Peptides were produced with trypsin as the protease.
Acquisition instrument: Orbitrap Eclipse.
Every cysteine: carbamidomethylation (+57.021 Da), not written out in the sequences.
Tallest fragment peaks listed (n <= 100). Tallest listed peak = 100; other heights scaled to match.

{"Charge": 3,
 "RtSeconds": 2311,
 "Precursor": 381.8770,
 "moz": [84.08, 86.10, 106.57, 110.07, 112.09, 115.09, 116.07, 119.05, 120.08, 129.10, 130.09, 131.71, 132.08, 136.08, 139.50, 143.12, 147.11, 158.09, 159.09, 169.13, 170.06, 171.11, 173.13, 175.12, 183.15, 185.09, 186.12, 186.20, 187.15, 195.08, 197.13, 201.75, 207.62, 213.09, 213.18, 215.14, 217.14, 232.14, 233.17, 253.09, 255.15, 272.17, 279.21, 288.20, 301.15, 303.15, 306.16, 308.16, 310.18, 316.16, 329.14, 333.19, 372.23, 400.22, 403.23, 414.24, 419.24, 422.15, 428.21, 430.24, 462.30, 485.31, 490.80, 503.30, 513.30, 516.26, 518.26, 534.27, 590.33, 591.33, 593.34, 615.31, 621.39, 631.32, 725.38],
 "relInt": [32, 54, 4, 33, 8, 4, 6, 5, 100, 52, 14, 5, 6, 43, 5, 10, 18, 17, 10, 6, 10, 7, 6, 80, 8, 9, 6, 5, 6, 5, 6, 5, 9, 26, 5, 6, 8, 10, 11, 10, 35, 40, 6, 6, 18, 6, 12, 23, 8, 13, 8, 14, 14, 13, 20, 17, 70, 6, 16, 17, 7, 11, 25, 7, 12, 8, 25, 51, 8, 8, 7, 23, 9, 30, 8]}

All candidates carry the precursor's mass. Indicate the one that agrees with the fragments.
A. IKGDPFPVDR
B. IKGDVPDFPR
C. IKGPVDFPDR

B (IKGDVPDFPR). Compare the matched b and y ions: 3 for A, 10 for B and 2 for C.

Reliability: very high, 98%
Identified fragments: imm(K-NH3) = 84.08, imm(L/I) = 86.10, imm(R-NH3) = 112.09, imm(F) = 120.08, y1-NH3 = 158.09, int. VP-CO = 169.13, y1 = 175.12, int. PD-CO = 185.09, int. KG = 186.12, int. VP = 197.13, b4 2+ = 207.62, int. PD = 213.09, y2-NH3 = 255.15, y2 = 272.17, int. KGD = 301.15, y5 2+ = 316.16, int. KGDV = 400.22, b4 = 414.24, y3 = 419.24, b8-NH3 2+ = 428.21, a5 = 485.31, b5 = 513.30, y4-H2O = 516.26, y4 = 534.27, y5 = 631.32, b7 = 725.38